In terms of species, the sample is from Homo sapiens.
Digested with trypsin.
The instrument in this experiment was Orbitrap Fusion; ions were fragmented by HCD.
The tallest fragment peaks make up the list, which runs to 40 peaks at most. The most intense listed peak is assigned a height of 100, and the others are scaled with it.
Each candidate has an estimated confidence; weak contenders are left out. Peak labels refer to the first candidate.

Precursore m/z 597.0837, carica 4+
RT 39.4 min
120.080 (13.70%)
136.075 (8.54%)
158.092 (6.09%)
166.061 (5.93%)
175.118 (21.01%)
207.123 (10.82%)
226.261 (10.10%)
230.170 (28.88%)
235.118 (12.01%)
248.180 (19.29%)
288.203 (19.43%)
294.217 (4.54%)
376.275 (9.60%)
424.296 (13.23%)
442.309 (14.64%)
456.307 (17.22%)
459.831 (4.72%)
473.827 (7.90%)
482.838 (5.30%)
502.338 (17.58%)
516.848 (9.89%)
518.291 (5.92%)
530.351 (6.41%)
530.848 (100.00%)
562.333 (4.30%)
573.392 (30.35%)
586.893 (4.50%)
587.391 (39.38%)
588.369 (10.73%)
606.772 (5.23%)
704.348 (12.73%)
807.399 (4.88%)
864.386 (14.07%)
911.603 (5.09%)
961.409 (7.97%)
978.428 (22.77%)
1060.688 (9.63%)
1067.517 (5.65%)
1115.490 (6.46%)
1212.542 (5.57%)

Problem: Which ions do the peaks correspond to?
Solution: imm F = 120.080 | y1-NH3 = 158.092 | y1 = 175.118 | int. PH-CO = 207.123 | cleaved tag = 230.170 | int. PH = 235.118 | y2 = 288.203 | b1(2+) = 294.217 | b3(2+) = 424.296 | b4(2+) = 473.827 | b5(2+) = 502.338 | y4 = 518.291 | b6(2+) = 530.848 | b7(2+) = 587.391 | y10(2+) = 606.772 | y7 = 864.386 | y8-NH3 = 961.409 | y8 = 978.428 | b6 = 1060.688 | y9 = 1115.490 | y10 = 1212.542

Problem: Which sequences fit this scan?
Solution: [+229.1629]-K[+229.1629]IFVGGIPHNC[+57.0215]GETELR [99%]